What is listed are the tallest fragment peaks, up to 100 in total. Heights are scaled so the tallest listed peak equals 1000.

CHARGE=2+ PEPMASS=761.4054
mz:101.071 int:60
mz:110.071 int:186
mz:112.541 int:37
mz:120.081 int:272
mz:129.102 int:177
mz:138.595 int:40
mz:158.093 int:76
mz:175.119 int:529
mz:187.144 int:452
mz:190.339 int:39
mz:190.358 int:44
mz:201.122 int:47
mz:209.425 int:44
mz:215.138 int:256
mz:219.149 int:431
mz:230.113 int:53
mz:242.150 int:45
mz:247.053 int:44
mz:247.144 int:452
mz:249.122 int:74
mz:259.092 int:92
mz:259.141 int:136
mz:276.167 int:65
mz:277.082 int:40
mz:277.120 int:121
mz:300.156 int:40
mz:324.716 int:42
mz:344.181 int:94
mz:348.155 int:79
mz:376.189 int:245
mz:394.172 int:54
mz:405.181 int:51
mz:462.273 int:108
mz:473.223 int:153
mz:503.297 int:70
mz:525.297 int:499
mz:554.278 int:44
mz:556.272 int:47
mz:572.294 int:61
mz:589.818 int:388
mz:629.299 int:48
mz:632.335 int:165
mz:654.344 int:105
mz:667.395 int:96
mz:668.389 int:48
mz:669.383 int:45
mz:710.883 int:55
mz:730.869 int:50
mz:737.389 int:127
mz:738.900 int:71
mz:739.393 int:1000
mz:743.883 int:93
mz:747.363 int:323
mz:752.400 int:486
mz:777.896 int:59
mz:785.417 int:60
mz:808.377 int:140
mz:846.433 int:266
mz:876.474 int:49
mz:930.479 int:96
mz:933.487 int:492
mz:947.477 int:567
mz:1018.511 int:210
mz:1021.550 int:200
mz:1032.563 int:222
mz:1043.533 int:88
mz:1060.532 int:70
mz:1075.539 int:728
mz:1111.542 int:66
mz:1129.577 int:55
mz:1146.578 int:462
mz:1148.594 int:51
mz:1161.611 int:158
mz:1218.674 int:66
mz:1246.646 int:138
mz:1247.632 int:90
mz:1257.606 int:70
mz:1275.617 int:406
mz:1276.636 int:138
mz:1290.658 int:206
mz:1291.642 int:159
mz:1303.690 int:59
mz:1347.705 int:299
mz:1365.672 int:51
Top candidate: TLEEVGRQFSVTR (0.99)
PTMs: none; Formula: C65H108N20O22; Calculated mass: 1520.7947 Da; Error: +1.0 ppm; Bond coverage: 9 of 12; Taxon: Akkermansia muciniphila
Identified fragments: {"175.119": "y1", "525.297": "y9++", "933.487": "y8-NH3", "752.400": "prec-H2O++", "187.144": "a2", "589.818": "y10++", "1347.705": "b12", "120.081": "imm F", "215.138": "b2", "1032.563": "y9-NH3", "1290.658": "y11-NH3", "1161.611": "y10-NH3", "473.223": "b4", "1246.646": "b11", "259.141": "y2-NH3", "737.389": "y6", "462.273": "y4", "654.344": "y11++", "344.181": "b3", "259.092": "internal EE", "1043.533": "b9-NH3", "158.093": "y1-NH3", "1060.532": "b9", "276.167": "y2", "572.294": "b5", "785.417": "b7", "101.071": "imm Q", "710.883": "y12++", "1129.577": "b10-H2O", "876.474": "y7-NH3", "201.122": "internal VT", "554.278": "b5-H2O"}
Probable co-eluting peptide: VFEAGATVDENTLR, charge 2, m/z 761.38; its peaks: b2 247.144, b3 376.189, y4 503.297, y5 632.335, y6 747.363, y7 846.433, y8 947.477, y10 1075.539, y11 1146.578, y12 1275.617

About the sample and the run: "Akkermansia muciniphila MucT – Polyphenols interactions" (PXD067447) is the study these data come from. Biological source: Akkermansia muciniphila ATCC BAA-835. Sample conditions: strain: MucT (ATCC BAA-835); material: cells; medium: basal medium; treatment: vehicle control; time: 12 h. Protein cleavage by trypsin. Acquisition: HCD on Orbitrap Exploris 480.